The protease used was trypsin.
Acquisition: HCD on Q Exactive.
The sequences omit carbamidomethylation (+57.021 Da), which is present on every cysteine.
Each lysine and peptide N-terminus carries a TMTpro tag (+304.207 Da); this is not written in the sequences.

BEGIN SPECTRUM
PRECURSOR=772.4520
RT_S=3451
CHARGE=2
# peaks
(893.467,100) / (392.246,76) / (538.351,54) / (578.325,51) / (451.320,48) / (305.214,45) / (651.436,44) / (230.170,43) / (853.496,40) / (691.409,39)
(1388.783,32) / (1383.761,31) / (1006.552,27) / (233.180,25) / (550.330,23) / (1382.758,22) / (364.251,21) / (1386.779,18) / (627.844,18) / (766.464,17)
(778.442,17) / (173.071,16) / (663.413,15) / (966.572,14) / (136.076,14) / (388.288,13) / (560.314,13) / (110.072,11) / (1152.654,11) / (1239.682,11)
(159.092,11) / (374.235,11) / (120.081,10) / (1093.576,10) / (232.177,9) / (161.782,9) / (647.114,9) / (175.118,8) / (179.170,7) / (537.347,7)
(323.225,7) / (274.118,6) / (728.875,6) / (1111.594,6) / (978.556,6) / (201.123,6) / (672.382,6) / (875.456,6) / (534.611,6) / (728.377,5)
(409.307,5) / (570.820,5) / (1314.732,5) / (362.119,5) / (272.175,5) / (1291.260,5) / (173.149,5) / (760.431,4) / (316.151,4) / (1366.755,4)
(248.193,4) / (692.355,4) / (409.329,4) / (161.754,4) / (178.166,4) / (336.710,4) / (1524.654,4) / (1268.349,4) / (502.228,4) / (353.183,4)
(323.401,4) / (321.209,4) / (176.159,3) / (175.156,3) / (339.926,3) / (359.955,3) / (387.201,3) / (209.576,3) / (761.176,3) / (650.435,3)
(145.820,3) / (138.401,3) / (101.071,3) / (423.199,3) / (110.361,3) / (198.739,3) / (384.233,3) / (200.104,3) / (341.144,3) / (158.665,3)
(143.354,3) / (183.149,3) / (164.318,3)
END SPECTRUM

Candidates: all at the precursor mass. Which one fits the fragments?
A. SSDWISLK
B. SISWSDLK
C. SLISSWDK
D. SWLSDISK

SWLSDISK, labeled D. b and y ions that find a matching peak: 6 for A, 6 for B, 5 for C and 14 for D.

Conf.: 0.99
Labelled peaks: [(159.092, "immonium W"), (201.123, "internal-LS"), (305.214, "cleaved tag"), (316.151, "internal-LSD"), (364.251, "a1"), (387.201, "internal-WLS"), (392.246, "b1"), (451.320, "y1"), (502.228, "internal-WLSD"), (538.351, "y2"), (550.330, "a2"), (560.314, "b2-H2O"), (578.325, "b2"), (651.436, "y3"), (663.413, "a3"), (691.409, "b3"), (760.431, "b4-H2O"), (766.464, "y4"), (778.442, "b4"), (853.496, "y5"), (875.456, "b5-H2O"), (893.467, "b5"), (966.572, "y6"), (978.556, "a6"), (1006.552, "b6"), (1093.576, "b7"), (1152.654, "y7")]